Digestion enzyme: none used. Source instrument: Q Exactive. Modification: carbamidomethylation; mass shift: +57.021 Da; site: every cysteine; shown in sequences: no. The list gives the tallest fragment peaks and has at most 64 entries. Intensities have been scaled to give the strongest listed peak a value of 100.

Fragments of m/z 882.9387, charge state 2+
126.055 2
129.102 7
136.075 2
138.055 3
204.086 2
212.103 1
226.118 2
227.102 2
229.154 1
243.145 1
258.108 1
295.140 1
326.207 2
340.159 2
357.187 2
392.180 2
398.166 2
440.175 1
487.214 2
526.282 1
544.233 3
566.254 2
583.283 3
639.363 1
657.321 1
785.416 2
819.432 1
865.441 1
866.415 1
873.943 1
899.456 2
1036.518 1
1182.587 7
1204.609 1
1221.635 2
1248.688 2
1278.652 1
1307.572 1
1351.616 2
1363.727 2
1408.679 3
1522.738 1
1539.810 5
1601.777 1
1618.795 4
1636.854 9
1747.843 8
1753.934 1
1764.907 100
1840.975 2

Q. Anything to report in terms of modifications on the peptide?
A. No, there is none to report.

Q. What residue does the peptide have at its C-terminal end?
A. Glutamine, i.e. Q.

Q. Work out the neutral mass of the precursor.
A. Mass (neutral) 1763.863 Da, computed as (m/z − 1.00728) × 2.

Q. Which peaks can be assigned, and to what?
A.
- 487.214: y4
- 544.233: y5 +G
- 657.321: y6 +L
- 785.416: y7 +K
- 899.456: y8 +N
- 1182.587: y10 +PW
- 1408.679: y12 +PE
- 1522.738: y13 +N
- 243.145: b2 +KN
- 357.187: b3 +N
- 583.283: b5 +PE
- 866.415: b7 +PW
- 1221.635: b10 +NKL
- 1278.652: b11 +G
- 1618.795: b14 +PNE
- 258.108: y2-H2O
- 226.118: b2-NH3
- 340.159: b3-NH3
- 566.254: b5-NH3
- 1204.609: b10-NH3
- 1601.777: b14-NH3
- 398.166: int. GPNE
- 639.363: int. PWNKL

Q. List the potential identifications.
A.
#1 KNNPEPWNKLGPNEQ 99%

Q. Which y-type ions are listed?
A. y4, y5, y6, y7, y8, y10, y12 and y13.

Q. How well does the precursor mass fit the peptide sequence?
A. A theoretical m/z of 882.9368 puts the error at +2.1 ppm.

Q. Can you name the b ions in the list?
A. b2, b3, b5, b7, b10, b11 and b14.

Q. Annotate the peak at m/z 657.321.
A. Identity of m/z 657.321: y6 - the last 6 residues (LGPNEQ), charge 1+.